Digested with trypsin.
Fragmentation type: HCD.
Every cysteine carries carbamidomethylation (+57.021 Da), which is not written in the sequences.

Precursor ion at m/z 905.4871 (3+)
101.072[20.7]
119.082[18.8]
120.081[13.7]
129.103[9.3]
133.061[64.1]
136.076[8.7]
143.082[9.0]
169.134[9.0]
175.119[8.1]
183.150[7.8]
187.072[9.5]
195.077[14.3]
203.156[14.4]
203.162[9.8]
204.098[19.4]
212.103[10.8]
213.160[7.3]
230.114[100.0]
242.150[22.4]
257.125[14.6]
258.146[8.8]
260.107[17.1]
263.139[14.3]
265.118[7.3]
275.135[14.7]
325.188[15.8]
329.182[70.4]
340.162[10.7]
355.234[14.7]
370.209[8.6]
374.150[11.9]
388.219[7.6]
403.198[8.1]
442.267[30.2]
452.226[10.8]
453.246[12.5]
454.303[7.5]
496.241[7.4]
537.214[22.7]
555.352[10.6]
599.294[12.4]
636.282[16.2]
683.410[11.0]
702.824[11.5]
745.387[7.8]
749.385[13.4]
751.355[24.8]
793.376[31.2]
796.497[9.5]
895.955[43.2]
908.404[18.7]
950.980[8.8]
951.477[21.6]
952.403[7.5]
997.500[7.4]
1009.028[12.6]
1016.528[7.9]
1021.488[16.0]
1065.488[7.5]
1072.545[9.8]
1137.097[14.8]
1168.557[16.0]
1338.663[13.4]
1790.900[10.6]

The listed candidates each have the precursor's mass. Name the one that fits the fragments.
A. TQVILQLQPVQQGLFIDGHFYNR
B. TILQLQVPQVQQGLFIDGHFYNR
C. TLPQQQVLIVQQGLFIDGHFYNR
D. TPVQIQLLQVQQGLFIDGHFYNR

TQVILQLQPVQQGLFIDGHFYNR, listed as A.

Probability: 0.99
Ions assigned:
mz,ion
175.119,y1 +R
452.226,y3 +YN
599.294,y4 +F
793.376,y6 +GH
908.404,y7 +D
1021.488,y8 +I
1168.557,y9 +F
1338.663,y11 +GL
1790.900,y15
895.955,y15^2
1016.528,y17^2 +LQ
1137.097,y19^2 +LQ
230.114,b2 +TQ
329.182,b3 +V
442.267,b4 +I
555.352,b5 +L
683.410,b6 +Q
796.497,b7 +L
950.980,y16-H2O^2
951.477,y16-NH3^2
212.103,b2-H2O
213.160,internal-VI
242.150,internal-LQ
257.125,internal-QQ
325.188,internal-QPV
355.234,internal-ILQ
370.209,internal-QLQ
453.246,internal-QPVQ
454.303,internal-QVIL
101.072,imm(Q)
120.081,imm(F)
136.076,imm(Y)